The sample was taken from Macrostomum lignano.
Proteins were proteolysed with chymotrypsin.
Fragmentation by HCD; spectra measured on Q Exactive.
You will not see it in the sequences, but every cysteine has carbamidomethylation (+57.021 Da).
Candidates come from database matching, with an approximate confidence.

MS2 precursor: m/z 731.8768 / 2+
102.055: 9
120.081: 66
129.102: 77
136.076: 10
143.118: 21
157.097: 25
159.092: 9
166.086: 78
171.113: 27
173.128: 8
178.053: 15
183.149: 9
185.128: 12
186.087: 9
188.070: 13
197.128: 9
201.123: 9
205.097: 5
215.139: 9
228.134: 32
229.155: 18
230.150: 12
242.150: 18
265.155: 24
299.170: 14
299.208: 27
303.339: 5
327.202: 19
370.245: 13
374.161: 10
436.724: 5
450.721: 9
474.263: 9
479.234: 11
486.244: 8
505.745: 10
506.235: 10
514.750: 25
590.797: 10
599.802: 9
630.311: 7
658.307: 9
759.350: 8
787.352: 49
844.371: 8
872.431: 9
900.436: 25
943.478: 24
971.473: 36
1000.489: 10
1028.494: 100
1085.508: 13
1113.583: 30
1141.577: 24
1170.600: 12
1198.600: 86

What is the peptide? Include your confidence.
* GCRVNAELAGLGVF: very strong, 99%

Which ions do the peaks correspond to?
166.086 (y1 +F), 265.155 (y2 +V), 374.161 (b3 +GCR), 658.307 (b6 +VNA), 787.352 (b7 +E), 900.436 (b8 +L), 450.721 (b8^2), 971.473 (b9 +A), 486.244 (b9^2), 1028.494 (b10 +G), 514.750 (b10^2), 1141.577 (b11 +L), 1198.600 (b12 +G), 599.802 (b12^2), 505.745 (b10-18^2), 506.235 (b10-17^2), 590.797 (b12-18^2), 630.311 (a6), 943.478 (a9), 1113.583 (a11), 1170.600 (a12), 129.102 (internal GV-28), 143.118 (internal GL-28), 157.097 (internal GV), 171.113 (internal GL), 185.128 (internal LA), 186.087 (internal NA), 228.134 (internal GLG), 242.150 (internal LAG), 299.170 (internal AGLG), 327.202 (internal GLGV), 102.055 (imm(E)), 120.081 (imm(F))

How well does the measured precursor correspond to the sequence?
Referenced to the computed m/z of 731.8772, the error is -0.5 ppm.

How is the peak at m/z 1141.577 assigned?
The identity of the m/z 1141.577 peak is b11: the first 11 residues (GCRVNAELAGL), charge 1+.

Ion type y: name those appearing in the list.
y1 and y2.

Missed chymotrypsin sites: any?
2 left uncut: after L8 and L11.